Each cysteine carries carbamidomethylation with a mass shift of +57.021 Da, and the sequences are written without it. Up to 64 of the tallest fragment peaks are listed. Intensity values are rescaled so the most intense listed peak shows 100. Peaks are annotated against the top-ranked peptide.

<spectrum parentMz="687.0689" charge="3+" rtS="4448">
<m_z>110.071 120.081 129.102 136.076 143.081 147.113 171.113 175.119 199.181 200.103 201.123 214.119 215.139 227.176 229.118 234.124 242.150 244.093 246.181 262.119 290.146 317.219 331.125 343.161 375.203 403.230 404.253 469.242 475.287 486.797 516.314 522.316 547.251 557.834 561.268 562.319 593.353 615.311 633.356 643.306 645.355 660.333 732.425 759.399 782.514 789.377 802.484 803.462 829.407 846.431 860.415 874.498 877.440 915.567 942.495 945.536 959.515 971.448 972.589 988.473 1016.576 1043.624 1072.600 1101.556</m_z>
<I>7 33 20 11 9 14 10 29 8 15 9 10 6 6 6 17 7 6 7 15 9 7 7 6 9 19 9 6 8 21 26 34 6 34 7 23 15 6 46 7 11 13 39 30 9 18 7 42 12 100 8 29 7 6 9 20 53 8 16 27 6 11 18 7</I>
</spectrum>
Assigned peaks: 147.113 = y1 +K, 246.181 = y2 +V, 317.219 = y3 +A, 404.253 = y4 +S, 475.287 = y5 +A, 562.319 = y6 +S, 633.356 = y7 +A, 732.425 = y8 +V, 803.462 = y9 +A, 874.498 = y10 +A, 945.536 = y11 +A, 1016.576 = y12 +A, 262.119 = b2 +NF, 375.203 = b3 +L, 802.484 = b7, 915.567 = b8 +L, 972.589 = b9 +G, 486.797 = b9^2, 1043.624 = b10 +A, 522.316 = b10^2, 557.834 = b11^2 +A, 593.353 = b12^2 +A, 129.102 = y1-H2O, 234.124 = a2, 143.081 = int AA, 171.113 = int LG, 199.181 = int IL-CO, 200.103 = int GAA, 201.123 = int SI, 214.119 = int AAA, 227.176 = int IL, 242.150 = int LGA, 120.081 = imm(F)
Proposed sequence: NFLKVSILGAAAAAVASASAVK [secure, 99%]
Formula: C93H159N25O27
Theoretical neutral mass: 2058.1837 Da
Explained intensity: 53%
Bond coverage: 17 of 21
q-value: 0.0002
Observed mass: 2058.185 Da
Order taken from the database: N1-F2, K4-I7

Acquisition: Proteins were subjected to digestion with trypsin. How were the spectra acquired? On Orbitrap Exploris 480, using HCD.